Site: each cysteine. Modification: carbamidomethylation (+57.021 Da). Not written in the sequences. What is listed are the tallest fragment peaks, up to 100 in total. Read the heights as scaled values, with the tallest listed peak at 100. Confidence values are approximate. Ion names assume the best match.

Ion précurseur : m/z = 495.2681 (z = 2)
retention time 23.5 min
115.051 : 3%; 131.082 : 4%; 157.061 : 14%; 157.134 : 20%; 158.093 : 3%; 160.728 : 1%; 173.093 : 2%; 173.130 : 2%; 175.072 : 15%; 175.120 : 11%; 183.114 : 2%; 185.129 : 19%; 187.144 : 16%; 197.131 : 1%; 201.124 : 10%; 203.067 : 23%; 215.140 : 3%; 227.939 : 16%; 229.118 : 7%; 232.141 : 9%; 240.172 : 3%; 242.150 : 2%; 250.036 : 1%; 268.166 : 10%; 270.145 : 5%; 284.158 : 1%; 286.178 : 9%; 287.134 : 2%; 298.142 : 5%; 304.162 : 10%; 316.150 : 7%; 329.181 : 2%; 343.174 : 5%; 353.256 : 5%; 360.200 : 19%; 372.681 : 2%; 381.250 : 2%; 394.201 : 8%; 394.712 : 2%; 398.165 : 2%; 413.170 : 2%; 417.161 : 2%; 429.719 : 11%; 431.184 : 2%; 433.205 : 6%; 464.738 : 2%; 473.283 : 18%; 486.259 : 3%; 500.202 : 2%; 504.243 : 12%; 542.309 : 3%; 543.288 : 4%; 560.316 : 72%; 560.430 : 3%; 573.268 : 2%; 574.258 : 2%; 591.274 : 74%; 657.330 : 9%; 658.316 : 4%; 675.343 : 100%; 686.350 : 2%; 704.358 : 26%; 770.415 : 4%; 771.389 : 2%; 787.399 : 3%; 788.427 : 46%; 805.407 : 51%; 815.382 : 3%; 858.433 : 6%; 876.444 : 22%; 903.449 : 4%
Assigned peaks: 591.274 y5, 805.407 y7, 704.358 y6, 876.444 y8, 157.134 a2, 185.129 b2, 504.243 y4, 429.719 y8-H2O^2+, 175.120 y1, 268.166 b3-H2O, 304.162 y2, 286.178 b3, 394.201 y7-H2O^2+, 858.433 y8-H2O, 433.205 y3, 486.259 parent-H2O^2+, 787.399 y7-H2O, 158.093 y1-NH3, 686.350 y6-H2O, 573.268 y5-H2O, 287.134 y2-NH3, 381.250 b4-H2O, 417.161 int. SAEE
Plausible peptides: {"LATLSAEER": "99%"}
Elemental formula: C41H72N12O16
Monoisotopic mass: 988.5189 Da
Mass error: +2.7 ppm
Bonds covered: 8 of 8
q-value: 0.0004
Taxon: Heterocephalus glaber
Order not shown by the fragments: none
Probably mixed in: SDLDSLQGR (2+, m/z 495.75): 203.067 b2, 232.141 y2, 316.150 b3, 360.200 y3, 473.283 y4, 560.316 y5, 675.343 y6, 788.427 y7, 903.449 y8

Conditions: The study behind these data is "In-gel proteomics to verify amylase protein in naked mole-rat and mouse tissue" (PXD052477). Species in the dataset: Mus musculus and Heterocephalus glaber. The sample: extract: in-gel tryptic digest. Protease used: trypsin. Note that the data were acquired on Orbitrap Exploris 480 with HCD fragmentation.